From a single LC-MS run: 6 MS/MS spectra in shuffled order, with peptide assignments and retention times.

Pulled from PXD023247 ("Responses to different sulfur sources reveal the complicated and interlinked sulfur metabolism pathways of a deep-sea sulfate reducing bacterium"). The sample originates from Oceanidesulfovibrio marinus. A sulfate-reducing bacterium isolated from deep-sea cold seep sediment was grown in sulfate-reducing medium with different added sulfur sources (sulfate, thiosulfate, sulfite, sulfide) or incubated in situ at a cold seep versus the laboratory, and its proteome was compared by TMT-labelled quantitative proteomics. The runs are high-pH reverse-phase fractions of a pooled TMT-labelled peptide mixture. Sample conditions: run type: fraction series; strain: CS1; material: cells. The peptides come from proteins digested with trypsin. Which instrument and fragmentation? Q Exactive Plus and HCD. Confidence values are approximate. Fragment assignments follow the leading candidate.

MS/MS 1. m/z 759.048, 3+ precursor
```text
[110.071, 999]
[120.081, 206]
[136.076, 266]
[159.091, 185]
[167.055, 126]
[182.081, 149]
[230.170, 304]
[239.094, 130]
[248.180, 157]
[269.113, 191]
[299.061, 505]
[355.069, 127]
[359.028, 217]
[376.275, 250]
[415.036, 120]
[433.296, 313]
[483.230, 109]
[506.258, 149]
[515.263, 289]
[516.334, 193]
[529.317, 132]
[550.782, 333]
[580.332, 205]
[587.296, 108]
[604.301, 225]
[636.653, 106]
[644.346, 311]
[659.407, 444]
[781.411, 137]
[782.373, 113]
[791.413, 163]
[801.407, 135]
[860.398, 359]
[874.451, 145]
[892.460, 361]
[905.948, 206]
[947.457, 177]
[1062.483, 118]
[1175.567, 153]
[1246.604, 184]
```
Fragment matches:
182.08: y1+
269.11: y2+
947.46: y8+
1062.48: y9+
1175.57: y10+
1246.60: y11+
529.32: b3+
644.35: b4+
791.41: b5+
892.46: b6+
515.26: b7++
550.78: b8++
905.95: b14++
874.45: b6-H2O+
506.26: b7-H2O++
483.23: internal DNRP
110.07: imm. H
120.08: imm. F
136.08: imm. Y
230.17: whole tag
Likeliest peptide: (+229.16)-AIDDFTHAIDNRPDPVSY
Estimated probability: 99%
RT: 41.1 min

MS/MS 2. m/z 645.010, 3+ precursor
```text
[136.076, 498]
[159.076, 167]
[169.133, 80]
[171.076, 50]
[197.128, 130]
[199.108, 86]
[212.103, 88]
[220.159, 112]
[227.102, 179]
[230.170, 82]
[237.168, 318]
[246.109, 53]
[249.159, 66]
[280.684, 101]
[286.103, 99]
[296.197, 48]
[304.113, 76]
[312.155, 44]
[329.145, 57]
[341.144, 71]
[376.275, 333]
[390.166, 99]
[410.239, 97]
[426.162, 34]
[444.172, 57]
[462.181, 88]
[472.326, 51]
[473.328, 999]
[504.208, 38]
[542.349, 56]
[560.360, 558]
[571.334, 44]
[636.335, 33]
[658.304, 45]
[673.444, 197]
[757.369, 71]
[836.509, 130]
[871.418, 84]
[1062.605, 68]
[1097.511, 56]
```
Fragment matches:
376.28: y1+
473.33: y2+
237.17: y2++
560.36: y3+
280.68: y3++
673.44: y4+
836.51: y5+
1062.61: y7+
159.08: b2+
246.11: b3+
462.18: b5+
658.30: b7+
757.37: b8+
871.42: b9+
1097.51: b11+
542.35: y3-H2O+
329.15: b4-H2O+
444.17: b5-H2O+
169.13: internal PV-CO
197.13: internal PV
199.11: internal PE-CO
212.10: internal NP
227.10: internal PE
286.10: internal STD-H2O
296.20: internal PVV
304.11: internal STD
312.16: internal DPV
341.14: internal NPE
390.17: internal PEY
410.24: internal PVVN
504.21: internal NPEY
636.34: internal PVVNPE
136.08: imm. Y
230.17: whole tag
Likeliest peptide: SASTDPVVNPEYISPK(+229.16)
Estimated probability: 99%
RT: 32.6 min

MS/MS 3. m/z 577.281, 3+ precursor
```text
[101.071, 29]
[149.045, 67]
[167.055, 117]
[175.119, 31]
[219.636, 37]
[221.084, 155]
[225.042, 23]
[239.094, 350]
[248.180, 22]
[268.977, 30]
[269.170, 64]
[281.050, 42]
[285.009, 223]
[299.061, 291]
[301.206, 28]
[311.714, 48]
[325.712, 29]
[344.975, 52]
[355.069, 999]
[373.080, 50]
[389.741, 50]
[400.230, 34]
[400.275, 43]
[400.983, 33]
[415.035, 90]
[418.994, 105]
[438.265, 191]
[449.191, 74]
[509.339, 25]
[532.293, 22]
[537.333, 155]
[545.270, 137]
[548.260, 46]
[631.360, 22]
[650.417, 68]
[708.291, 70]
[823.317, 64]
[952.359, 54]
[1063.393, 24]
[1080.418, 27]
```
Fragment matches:
175.12: y1+
449.19: y4+
548.26: y5+
708.29: y6+
823.32: y7+
952.36: y8+
1080.42: y9+
301.21: b1+
438.27: b2+
219.64: b2++
537.33: b3+
269.17: b3++
650.42: b4+
325.71: b4++
389.74: b5++
1063.39: y9-NH3+
509.34: a3+
101.07: imm. Q
Likeliest peptide: (+229.16)-AHVIQEN(+0.98)C(+57.02)VGC(+57.02)GR
Estimated probability: 99%
RT: 13.8 min

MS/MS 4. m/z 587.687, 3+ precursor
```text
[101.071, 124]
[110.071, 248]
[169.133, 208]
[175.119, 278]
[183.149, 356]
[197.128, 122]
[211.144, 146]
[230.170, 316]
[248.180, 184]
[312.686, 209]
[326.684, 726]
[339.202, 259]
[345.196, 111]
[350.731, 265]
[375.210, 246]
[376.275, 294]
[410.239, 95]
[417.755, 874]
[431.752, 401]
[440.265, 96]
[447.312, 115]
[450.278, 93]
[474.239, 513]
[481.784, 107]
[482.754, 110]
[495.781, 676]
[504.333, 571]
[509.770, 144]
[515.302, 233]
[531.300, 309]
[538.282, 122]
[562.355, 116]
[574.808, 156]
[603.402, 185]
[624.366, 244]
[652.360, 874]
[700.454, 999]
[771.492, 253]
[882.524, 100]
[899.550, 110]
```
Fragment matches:
447.31: y2+
504.33: y3+
603.40: y4+
700.45: y5+
350.73: y5++
771.49: y6+
899.55: y7+
450.28: y7++
345.20: b1+
515.30: b3+
652.36: b4+
326.68: b4++
375.21: b5++
431.75: b6++
495.78: b7++
531.30: b8++
882.52: y7-NH3+
624.37: a4+
169.13: internal PV-CO
183.15: internal PI-CO
197.13: internal PV
211.14: internal PI
339.20: internal PIQ
410.24: internal PIQA
101.07: imm. Q
110.07: imm. H
230.17: whole tag
Likeliest peptide: (+229.16)-DLGHPIQAPVGK(+229.16)A
Estimated probability: 99%
RT: 27.6 min

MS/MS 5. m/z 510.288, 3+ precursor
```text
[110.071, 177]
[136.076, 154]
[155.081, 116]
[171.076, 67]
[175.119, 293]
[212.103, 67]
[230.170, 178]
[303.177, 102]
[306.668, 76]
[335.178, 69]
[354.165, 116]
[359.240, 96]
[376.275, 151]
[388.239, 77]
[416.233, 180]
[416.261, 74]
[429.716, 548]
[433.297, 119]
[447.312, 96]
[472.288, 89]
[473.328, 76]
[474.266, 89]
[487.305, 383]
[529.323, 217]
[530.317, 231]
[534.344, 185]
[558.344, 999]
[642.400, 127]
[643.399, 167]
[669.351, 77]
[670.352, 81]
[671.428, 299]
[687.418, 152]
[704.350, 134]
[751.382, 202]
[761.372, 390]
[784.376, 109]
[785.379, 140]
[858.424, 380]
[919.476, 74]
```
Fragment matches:
175.12: y1+
303.18: y3+
416.26: y4+
704.35: y7+
761.37: y8+
858.42: y9+
429.72: y9++
388.24: b2+
487.31: b3+
558.34: b4+
671.43: b5+
155.08: internal PG
212.10: internal PGG
230.17: whole tag
Likeliest peptide: (+229.16)-ASVALPGGC(+57.02)AIGAR
Estimated probability: 99%
RT: 31.6 min

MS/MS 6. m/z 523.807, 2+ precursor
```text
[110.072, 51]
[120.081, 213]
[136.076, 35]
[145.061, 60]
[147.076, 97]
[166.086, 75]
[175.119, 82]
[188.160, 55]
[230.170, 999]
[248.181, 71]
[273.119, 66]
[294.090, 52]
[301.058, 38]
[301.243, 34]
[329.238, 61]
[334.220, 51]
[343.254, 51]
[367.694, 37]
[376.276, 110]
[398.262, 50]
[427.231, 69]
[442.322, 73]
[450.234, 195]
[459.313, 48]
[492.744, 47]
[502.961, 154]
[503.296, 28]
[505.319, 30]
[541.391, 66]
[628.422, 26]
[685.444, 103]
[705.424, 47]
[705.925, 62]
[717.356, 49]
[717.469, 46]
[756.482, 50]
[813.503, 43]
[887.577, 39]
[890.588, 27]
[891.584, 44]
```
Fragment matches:
147.08: y2+
343.25: b1+
442.32: b2+
541.39: b3+
628.42: b4+
685.44: b5+
756.48: b6+
813.50: b7+
273.12: y4-H2O+
230.17: whole tag
Likeliest peptide: (+229.16)-LVVSGAGSGA
Estimated probability: 99%
RT: 28.9 min